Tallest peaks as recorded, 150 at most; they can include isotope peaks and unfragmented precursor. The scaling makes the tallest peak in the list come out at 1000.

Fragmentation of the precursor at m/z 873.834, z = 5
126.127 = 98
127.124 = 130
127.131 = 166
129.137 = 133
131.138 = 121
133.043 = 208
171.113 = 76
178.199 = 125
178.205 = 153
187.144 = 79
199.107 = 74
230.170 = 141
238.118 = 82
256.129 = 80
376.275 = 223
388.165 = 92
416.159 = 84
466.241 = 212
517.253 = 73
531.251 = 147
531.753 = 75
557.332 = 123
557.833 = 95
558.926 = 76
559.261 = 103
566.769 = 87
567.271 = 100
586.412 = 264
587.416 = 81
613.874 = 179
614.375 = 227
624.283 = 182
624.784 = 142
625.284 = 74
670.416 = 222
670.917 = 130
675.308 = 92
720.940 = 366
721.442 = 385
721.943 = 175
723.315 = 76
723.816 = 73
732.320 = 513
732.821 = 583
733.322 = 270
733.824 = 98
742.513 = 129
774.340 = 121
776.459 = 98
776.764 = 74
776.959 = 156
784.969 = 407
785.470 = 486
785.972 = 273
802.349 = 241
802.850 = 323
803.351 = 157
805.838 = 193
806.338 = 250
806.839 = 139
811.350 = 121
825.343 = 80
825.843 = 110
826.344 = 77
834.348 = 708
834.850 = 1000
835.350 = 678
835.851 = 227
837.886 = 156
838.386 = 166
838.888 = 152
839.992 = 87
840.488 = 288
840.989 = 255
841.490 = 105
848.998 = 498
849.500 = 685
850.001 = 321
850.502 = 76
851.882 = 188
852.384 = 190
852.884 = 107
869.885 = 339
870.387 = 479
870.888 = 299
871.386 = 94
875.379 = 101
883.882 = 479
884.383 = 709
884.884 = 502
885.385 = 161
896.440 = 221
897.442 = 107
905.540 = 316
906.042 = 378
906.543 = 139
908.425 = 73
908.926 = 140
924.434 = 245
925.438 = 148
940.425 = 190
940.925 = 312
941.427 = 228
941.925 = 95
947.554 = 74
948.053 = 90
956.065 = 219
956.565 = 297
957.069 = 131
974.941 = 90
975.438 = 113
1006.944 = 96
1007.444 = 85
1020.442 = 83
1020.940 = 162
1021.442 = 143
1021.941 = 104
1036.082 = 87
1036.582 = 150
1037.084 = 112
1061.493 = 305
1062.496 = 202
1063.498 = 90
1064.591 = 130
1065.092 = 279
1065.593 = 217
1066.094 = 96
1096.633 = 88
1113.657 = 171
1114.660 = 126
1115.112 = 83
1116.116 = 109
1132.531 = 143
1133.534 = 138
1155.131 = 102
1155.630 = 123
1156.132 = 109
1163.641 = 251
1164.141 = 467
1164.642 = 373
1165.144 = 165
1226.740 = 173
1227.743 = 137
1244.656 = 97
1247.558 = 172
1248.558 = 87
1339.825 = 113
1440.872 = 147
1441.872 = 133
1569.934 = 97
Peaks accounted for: 376.275: y1 +K[+229.1629]; 586.412: y3 +PI; 742.513: y4 +R; 1113.657: y7 +NQE; 557.332: y7^2+; 1226.740: y8 +L; 613.874: y8^2+; 1339.825: y9 +L; 670.416: y9^2+; 1440.872: y10 +T; 720.940: y10^2+; 784.969: y11^2+ +Q; 848.998: y12^2+ +Q; 905.540: y13^2+ +L; 956.065: y14^2+ +T; 1036.082: y15^2+ +C[+57.0215]; 1064.591: y16^2+ +G; 1115.112: y17^2+ +T; 1163.641: y18^2+ +P; 466.241: b4; 811.350: b8; 924.434: b9 +L; 1061.493: b10 +H; 531.251: b10^2+; 1132.531: b11 +A; 566.769: b11^2+; 1247.558: b12 +D; 624.283: b12^2+; 732.320: b14^2+ +TD; 805.838: b15^2+ +M[+15.9949]; 834.348: b16^2+ +G; 883.882: b17^2+ +V; 940.425: b18^2+ +L; 1020.442: b19^2+ +C[+57.0215]; 1096.633: y7-NH3; 776.459: y11-NH3^2+; 839.992: y12-H2O^2+; 840.488: y12-NH3^2+; 947.554: y14-NH3^2+; 1155.131: y18-NH3^2+; 723.315: b14-H2O^2+; 825.343: b16-H2O^2+; 896.440: a9; 171.113: int(PT-CO); 199.107: int(PT); 238.118: int(PTG-H2O); 256.129: int(PTG); 388.165: int(GGC[+57.0215]L); 416.159: int(C[+57.0215]PTG); 133.043: imm. C(cam); 230.170: tag ion; 126.127: reporter ion; 127.124: reporter ion; 127.131: reporter ion; 129.137: reporter ion; 131.138: reporter ion; 531.753: b10^2+ iso1; 557.833: y7^2+ iso1; 567.271: b11^2+ iso1; 587.416: y3 iso1; 614.375: y8^2+ iso1; 624.784: b12^2+ iso1; 625.284: b12^2+ iso2; 670.917: y9^2+ iso1; 721.442: y10^2+ iso1; 721.943: y10^2+ iso2; 723.816: b14-H2O^2+ iso1; 732.821: b14^2+ iso1; 733.322: b14^2+ iso2; 733.824: b14^2+ iso3; 776.959: y11-NH3^2+ iso1; 785.470: y11^2+ iso1; 785.972: y11^2+ iso2; 806.338: b15^2+ iso1; 806.839: b15^2+ iso2; 825.843: b16-H2O^2+ iso1; 826.344: b16-H2O^2+ iso2; 834.850: b16^2+ iso1; 835.350: b16^2+ iso2; 835.851: b16^2+ iso3; 840.989: y12-NH3^2+ iso1; 841.490: y12-NH3^2+ iso2; 849.500: y12^2+ iso1; 850.001: y12^2+ iso2; 850.502: y12^2+ iso3; 884.383: b17^2+ iso1; 884.884: b17^2+ iso2; 885.385: b17^2+ iso3; 897.442: a9 iso1; 906.042: y13^2+ iso1; 906.543: y13^2+ iso2; 925.438: b9 iso1; 940.925: b18^2+ iso1; 941.427: b18^2+ iso2; 941.925: b18^2+ iso3; 948.053: y14-NH3^2+ iso1; 956.565: y14^2+ iso1; 957.069: y14^2+ iso2; 1020.940: b19^2+ iso1; 1021.442: b19^2+ iso2; 1021.941: b19^2+ iso3; 1036.582: y15^2+ iso1; 1037.084: y15^2+ iso2; 1062.496: b10 iso1; 1063.498: b10 iso2; 1065.092: y16^2+ iso1; 1065.593: y16^2+ iso2; 1066.094: y16^2+ iso3; 1114.660: y7 iso1; 1133.534: b11 iso1; 1155.630: y18-NH3^2+ iso1; 1156.132: y18-NH3^2+ iso2; 1164.141: y18^2+ iso1; 1164.642: y18^2+ iso2; 1165.144: y18^2+ iso3; 1227.743: y8 iso1; 1248.558: b12 iso1; 1441.872: y10 iso1
Candidates:
1. RPPDAGGC[+57.0215]LHADTDM[+15.9949]GVLC[+57.0215]PTGC[+57.0215]TLQQTLLNQERPIK[+229.1629] (confidence 99%)
Matched intensity: 84% | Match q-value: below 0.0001 | Protein: Fibrinogen beta chain (Fgb, Q8K0E8) | Residues the ladder does not order: R1-D4, A5-C8, T13-D14, N31-E33, P35-I36

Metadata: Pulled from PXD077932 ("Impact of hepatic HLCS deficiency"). Species: Mus musculus. Sample details: run type: fraction series; material: liver; genotype: Hlcs floxed; time: 24 h fasted; tmt mix: eGFP-injected control and iCre-injected Hlcs liver knockout; fraction: 14. The digest was prepared with trypsin. Spectra from Orbitrap Fusion Lumos, fragmentation method HCD.